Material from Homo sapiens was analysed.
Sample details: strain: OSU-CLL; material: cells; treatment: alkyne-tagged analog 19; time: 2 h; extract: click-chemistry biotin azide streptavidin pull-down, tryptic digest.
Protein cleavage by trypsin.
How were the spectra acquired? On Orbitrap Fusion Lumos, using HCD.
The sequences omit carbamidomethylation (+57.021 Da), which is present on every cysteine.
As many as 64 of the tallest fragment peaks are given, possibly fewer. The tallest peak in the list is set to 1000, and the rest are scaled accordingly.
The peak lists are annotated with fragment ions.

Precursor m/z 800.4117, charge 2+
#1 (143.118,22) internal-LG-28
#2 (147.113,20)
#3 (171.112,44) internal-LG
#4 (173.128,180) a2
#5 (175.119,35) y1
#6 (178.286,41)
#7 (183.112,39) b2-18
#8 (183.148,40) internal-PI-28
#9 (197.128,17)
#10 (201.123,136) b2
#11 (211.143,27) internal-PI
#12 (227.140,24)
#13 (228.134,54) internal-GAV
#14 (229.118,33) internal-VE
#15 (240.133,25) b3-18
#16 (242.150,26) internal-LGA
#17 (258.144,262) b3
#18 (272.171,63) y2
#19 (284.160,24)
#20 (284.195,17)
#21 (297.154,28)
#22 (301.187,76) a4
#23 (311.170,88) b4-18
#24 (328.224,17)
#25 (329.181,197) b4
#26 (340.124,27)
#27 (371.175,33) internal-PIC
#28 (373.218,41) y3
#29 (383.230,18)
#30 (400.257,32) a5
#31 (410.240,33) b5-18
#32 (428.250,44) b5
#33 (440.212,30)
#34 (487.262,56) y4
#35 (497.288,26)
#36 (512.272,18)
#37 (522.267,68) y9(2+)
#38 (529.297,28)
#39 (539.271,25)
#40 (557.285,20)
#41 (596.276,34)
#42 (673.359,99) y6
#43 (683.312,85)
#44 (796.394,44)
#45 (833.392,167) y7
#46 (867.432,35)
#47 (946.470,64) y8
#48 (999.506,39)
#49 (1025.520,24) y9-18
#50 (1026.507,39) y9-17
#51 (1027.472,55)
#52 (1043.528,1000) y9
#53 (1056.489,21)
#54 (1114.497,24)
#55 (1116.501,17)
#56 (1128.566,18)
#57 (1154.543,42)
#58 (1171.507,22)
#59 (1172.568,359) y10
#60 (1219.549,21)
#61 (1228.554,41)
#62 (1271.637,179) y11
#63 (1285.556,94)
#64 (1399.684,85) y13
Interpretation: SLGAVEPICSVNTPR
Probability correct: 99%
Modified residues: only the fixed ones | Calculated monoisotopic mass: 1598.8086 Da | Precursor mass error: +0.1 ppm | Cleavages seen: 12 of 14 | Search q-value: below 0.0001 | Species: Homo sapiens | Residues the ladder does not order: S1-L2, S10-V11